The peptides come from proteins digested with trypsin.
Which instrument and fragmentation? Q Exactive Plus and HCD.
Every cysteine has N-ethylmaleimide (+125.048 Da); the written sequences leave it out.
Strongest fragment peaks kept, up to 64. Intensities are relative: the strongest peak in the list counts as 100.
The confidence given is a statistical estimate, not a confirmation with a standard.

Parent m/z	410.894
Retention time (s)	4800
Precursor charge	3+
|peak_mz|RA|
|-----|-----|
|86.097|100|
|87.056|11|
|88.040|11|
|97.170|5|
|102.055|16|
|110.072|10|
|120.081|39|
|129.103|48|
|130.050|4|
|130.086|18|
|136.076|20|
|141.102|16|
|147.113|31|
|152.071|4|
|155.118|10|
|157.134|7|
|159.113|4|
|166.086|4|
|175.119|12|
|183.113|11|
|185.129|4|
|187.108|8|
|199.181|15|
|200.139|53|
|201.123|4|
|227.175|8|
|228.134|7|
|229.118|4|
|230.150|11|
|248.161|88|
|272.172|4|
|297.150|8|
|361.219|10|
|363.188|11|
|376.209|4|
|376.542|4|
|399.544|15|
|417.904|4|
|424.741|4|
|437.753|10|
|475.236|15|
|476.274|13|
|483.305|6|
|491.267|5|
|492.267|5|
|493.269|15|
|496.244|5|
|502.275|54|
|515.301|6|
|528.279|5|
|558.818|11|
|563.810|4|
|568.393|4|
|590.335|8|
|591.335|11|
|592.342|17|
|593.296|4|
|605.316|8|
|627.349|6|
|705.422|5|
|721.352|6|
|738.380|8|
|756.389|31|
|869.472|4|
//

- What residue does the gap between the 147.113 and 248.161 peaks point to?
  Here the gap is 101.048, a match for threonine (T) with its residue mass of 101.048.

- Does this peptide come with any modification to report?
  None to report.

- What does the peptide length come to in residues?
  10 residues long.

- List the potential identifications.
  NIERIEIDTK (firm, 99%)

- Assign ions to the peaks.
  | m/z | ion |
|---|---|
| 147.113 | y1 |
| 248.161 | y2 |
| 363.188 | y3 |
| 476.274 | y4 |
| 605.316 | y5 |
| 437.753 | y7^2+ |
| 502.275 | y8^2+ |
| 558.818 | y9^2+ |
| 228.134 | b2 |
| 129.103 | y1-18 |
| 130.086 | y1-17 |
| 230.150 | y2-18 |
| 493.269 | y8-18^2+ |
| 738.380 | b6-17 |
| 87.056 | a1 |
| 200.139 | a2 |
| 201.123 | ID-28 internal |
| 229.118 | ID internal |
| 528.279 | ERIE internal |
| 86.097 | immonium L/I |
| 88.040 | immonium D |
| 102.055 | immonium E |

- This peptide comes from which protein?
  Structural maintenance of chromosomes protein (glu, Q9U6I2), residues 1022 to 1031.

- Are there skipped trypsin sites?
  1, C-terminal to R4.

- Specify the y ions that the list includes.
  y1, y2, y3, y4, y5, y7, y8 and y9.

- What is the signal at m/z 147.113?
  You are looking at y1 at m/z 147.113, which corresponds to the last residue (K), charge 1+.